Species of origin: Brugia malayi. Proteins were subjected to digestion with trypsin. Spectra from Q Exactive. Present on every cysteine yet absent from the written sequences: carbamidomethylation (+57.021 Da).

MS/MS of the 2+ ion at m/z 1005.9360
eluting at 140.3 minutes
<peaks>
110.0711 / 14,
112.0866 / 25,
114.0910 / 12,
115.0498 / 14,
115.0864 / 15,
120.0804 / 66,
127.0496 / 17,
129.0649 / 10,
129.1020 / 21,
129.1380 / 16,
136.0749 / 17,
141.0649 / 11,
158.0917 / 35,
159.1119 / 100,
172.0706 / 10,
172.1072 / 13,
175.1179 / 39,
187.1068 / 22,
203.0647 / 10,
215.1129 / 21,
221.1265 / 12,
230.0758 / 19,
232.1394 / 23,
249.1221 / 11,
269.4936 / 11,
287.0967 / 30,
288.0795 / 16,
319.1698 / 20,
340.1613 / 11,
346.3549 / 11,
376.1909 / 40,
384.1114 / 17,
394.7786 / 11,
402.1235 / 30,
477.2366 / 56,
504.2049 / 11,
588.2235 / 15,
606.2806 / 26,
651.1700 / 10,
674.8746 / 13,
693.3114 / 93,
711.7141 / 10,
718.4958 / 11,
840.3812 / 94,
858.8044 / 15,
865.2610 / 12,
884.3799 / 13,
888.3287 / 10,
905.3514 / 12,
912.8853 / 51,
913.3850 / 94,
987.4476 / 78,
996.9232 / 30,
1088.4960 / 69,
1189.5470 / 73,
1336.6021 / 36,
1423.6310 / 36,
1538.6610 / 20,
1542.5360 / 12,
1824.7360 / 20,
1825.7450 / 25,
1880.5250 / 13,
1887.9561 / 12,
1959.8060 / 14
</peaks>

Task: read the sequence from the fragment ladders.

Precursor: m/z 1005.9360; charge: 2+; neutral mass: 2009.857 Da.

Start at 19.018 (water plus a proton) and follow the y series from the C-terminus:
y1 175.1179: +156.1001 = R
y2 232.1394: +57.0215 = G
y3 319.1698: +87.0304 = S
y4 376.1909: +57.0211 = G
y5 477.2366: +101.0457 = T
y6 606.2806: +129.0440 = E
y7 693.3114: +87.0308 = S
y8 840.3812: +147.0698 = F
y9 987.4476: +147.0664 = F
y10 1088.4960: +101.0484 = T
y11 1189.5470: +101.0510 = T
y12 1336.6021: +147.0551 = F
y13 1423.6310: +87.0289 = S
y14 1538.6610: +115.0300 = D
y? 1824.7360: +286.0750 = an unresolved gap
Gap between the last y ion and the whole peptide (MH+): 186.13 = an unresolved gap

b series, read from the N-terminus, starting from a proton (1.007):
b2 187.1068: +186.0995 = a mass that would fit S + V
b? 588.2235: +401.1167 = an unresolved gap

These steps get as far as (186.0995 Da)(286.0750 Da)DSFTTFFSETGSGR, leaving the gaps open.

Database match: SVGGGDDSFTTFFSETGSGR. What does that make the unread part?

186.0995: SV, 186.100 by calculation
286.0750: GGGD, 286.091 by calculation
The whole peptide comes to 2009.860 Da, against 2009.857 measured.

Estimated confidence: confident
Ions assigned:
112.0866 → imm. R-NH3
115.0498 → internal GG
120.0804 → imm. F
158.0917 → y1-NH3
159.1119 → a2
172.0706 → internal GGG
175.1179 → y1
187.1068 → b2
203.0647 → internal DS
215.1129 → y2-NH3
221.1265 → internal FT-CO
230.0758 → internal GGD
232.1394 → y2
249.1221 → internal FT
287.0967 → internal GGGD
288.0795 → internal GDD
319.1698 → y3
340.1613 → b5-H2O
376.1909 → y4
477.2366 → y5
588.2235 → b7
606.2806 → y6
693.3114 → y7
840.3812 → y8
884.3799 → y17²⁺
905.3514 → b10-H2O
912.8853 → y18²⁺
913.3850 → y18²⁺ 13C
987.4476 → y9
996.9232 → prec-H2O²⁺
1088.4960 → y10
1189.5470 → y11
1336.6021 → y12
1423.6310 → y13
1538.6610 → y14
1824.7360 → y18
1825.7450 → y18 13C